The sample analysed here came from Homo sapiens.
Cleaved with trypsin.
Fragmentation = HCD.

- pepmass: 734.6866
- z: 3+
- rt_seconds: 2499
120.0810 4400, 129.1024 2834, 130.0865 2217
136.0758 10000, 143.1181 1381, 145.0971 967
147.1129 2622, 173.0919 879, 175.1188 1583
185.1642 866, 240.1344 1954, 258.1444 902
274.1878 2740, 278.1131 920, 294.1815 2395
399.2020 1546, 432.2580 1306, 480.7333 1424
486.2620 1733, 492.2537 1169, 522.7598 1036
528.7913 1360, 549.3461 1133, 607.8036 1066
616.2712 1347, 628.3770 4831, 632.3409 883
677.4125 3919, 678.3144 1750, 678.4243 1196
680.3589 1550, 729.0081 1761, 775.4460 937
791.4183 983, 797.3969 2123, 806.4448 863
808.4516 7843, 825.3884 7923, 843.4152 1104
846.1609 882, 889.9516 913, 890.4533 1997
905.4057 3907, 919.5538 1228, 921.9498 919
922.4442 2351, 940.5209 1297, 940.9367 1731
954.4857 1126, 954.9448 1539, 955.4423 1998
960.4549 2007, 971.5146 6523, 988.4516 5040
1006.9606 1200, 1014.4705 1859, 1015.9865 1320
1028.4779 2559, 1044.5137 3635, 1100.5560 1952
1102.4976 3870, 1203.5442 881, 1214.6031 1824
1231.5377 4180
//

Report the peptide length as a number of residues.
17 residues in total.

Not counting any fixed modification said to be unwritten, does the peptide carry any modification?
No, nothing to report.

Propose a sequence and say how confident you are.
{"ATYREGFYNEYMQRVFK": 0.99}

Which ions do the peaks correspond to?
imm. Y at 136.08; b7 at 825.39; y6 at 808.45; y7 at 971.51; b8 at 988.45; imm. F at 120.08; b10 at 1231.54; y5 at 677.41; b14(2+) at 905.41; b9 at 1102.50; y1-H2O at 129.10; y1 at 147.11; b16(2+) at 1028.48; y2 at 294.18; y1-NH3 at 130.09; a7 at 797.40; a8 at 960.45; b15(2+)+i at 955.44; y8 at 1100.56; y9 at 1214.60; precursor-NH3(3+) at 729.01; b6 at 678.31; y7(2+) at 486.26; b15(2+) at 954.94; b10(2+) at 616.27; y15-NH3(2+) at 1006.96; b4 at 492.25; y4 at 549.35; y7-NH3 at 954.49; y9(2+) at 607.80; y6-NH3 at 791.42; a2 at 145.10; int YN at 278.11; a10 at 1203.54; b2 at 173.09

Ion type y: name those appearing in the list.
y1, y2, y4, y5, y6, y7, y8 and y9.

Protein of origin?
Phosphoethanolamine/phosphocholine phosphatase (PHOSPHO1, Q8TCT1), residues 61 to 77.